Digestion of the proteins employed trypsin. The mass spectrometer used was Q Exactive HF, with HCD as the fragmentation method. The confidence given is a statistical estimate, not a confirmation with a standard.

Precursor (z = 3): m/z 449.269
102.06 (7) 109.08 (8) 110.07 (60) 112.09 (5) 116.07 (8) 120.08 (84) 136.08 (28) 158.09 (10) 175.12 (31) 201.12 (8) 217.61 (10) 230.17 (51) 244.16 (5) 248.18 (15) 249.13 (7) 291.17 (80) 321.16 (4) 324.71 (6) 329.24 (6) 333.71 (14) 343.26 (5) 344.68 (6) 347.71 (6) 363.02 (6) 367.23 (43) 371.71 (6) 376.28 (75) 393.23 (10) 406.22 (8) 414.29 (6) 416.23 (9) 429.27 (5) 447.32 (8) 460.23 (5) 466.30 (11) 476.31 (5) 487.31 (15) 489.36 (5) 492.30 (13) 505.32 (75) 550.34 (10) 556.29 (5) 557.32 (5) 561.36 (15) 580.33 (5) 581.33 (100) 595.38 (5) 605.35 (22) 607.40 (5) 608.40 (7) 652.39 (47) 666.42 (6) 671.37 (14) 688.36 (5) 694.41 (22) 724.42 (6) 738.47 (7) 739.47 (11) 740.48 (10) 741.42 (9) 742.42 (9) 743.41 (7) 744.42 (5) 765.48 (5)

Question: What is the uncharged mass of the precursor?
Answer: Mass (neutral) 1344.785 Da, computed as (m/z − 1.00728) × 3.

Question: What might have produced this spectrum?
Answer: [TMT6plex]-HVDIFEK[TMT6plex] (prob. 99%)

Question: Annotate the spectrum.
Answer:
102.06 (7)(E immonium) 109.08 (8)(none) 110.07 (60)(H immonium) 112.09 (5)(none) 116.07 (8)(none) 120.08 (84)(F immonium) 136.08 (28)(none) 158.09 (10)(none) 175.12 (31)(none) 201.12 (8)(none) 217.61 (10)(none) 230.17 (51)(tag ion) 244.16 (5)(none) 248.18 (15)(none) 249.13 (7)(none) 291.17 (80)(b3^2) 321.16 (4)(none) 324.71 (6)(none) 329.24 (6)(none) 333.71 (14)(none) 343.26 (5)(none) 344.68 (6)(none) 347.71 (6)(b4^2) 363.02 (6)(none) 367.23 (43)(b1) 371.71 (6)(none) 376.28 (75)(y1) 393.23 (10)(none) 406.22 (8)(none) 414.29 (6)(none) 416.23 (9)(none) 429.27 (5)(none) 447.32 (8)(none) 460.23 (5)(none) 466.30 (11)(b2) 476.31 (5)(none) 487.31 (15)(y2-H2O) 489.36 (5)(none) 492.30 (13)(none) 505.32 (75)(y2) 550.34 (10)(none) 556.29 (5)(none) 557.32 (5)(none) 561.36 (15)(none) 580.33 (5)(none) 581.33 (100)(b3) 595.38 (5)(none) 605.35 (22)(none) 607.40 (5)(none) 608.40 (7)(none) 652.39 (47)(y3) 666.42 (6)(none) 671.37 (14)(none) 688.36 (5)(none) 694.41 (22)(b4) 724.42 (6)(none) 738.47 (7)(none) 739.47 (11)(none) 740.48 (10)(none) 741.42 (9)(none) 742.42 (9)(none) 743.41 (7)(none) 744.42 (5)(none) 765.48 (5)(y4)

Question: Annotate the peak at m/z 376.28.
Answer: The annotation at m/z 376.28 is y1, which stands for the last residue (K), charge 1+.

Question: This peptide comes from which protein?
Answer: Sentrin-specific protease 6 (Senp6, F1LU78), residues 771 to 777.

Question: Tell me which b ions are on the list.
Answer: b1, b2, b3 and b4.

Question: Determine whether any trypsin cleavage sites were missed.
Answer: No site was missed.